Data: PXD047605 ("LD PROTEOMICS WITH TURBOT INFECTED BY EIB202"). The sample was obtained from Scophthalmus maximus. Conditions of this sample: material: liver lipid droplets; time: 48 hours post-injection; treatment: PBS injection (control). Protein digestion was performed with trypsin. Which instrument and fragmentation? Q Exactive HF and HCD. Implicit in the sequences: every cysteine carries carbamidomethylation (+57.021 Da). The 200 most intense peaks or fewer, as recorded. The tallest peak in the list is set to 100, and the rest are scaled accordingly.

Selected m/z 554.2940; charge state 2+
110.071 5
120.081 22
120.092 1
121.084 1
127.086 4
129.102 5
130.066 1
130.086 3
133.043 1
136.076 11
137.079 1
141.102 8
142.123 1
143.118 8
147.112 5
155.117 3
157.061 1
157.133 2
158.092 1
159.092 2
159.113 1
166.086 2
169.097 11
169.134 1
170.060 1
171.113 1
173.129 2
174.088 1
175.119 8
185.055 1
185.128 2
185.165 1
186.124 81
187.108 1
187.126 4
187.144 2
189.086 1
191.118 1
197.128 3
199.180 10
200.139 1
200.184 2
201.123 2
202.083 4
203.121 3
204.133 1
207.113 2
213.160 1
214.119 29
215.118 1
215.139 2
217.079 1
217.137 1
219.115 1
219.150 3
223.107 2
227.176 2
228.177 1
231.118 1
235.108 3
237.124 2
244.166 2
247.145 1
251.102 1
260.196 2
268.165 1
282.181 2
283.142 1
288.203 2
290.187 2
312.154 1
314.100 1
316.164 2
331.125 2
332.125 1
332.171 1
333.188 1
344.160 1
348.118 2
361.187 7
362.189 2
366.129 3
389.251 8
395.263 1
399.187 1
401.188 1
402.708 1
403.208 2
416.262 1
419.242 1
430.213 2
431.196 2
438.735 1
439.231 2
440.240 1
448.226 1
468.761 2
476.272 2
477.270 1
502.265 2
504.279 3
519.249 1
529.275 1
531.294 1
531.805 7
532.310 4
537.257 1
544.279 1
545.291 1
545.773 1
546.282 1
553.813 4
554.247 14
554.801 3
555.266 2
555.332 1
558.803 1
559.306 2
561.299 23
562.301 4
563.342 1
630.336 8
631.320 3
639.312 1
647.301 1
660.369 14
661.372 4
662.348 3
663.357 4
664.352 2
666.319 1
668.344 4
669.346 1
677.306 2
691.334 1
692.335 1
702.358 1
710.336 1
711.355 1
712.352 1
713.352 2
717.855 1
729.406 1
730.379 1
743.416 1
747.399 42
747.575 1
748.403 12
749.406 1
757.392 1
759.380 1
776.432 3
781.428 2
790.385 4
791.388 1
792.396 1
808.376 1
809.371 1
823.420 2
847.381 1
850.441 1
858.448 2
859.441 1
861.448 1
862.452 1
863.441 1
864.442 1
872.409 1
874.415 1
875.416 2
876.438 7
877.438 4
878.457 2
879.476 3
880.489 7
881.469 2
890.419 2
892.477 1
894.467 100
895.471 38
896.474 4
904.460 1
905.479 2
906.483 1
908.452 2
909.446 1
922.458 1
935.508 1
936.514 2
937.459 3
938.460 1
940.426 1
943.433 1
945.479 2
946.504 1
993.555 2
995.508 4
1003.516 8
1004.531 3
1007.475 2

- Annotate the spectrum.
  y8	894.467
a2	186.124
y7	747.399
y8 iso1	895.471
b2	214.119
y5	561.299
immonium F	120.081
y6	660.369
y7 iso1	748.403
internal SV-H2O	169.097
y1	175.119
y3	389.251
b3	361.187
a2 iso1	187.126
y6 iso1	661.372
y8 iso2	896.474
y5 iso1	562.301
y4	504.279
internal TI-H2O	197.128
internal FS	235.108
internal VF-CO	219.150
internal FS-CO	207.113
internal TI	215.139
y2	288.203
internal TI-CO	187.144
b4-NH3	431.196
b3 iso1	362.189
internal VF	247.145
prec-H2O 2+	545.291
y7 iso2	749.406
y7-NH3	730.379
y1-NH3	158.092
b3-NH3	344.160
internal SV-CO	159.113
immonium F iso1	121.084
internal SV	187.108
y8-H2O 2+	438.735
b5-H2O	529.275

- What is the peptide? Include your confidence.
  NVFSVGDTIR 99%

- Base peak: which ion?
  The peak at m/z 894.467 belongs to y8, i.e. the last 8 residues (FSVGDTIR), charge 1+.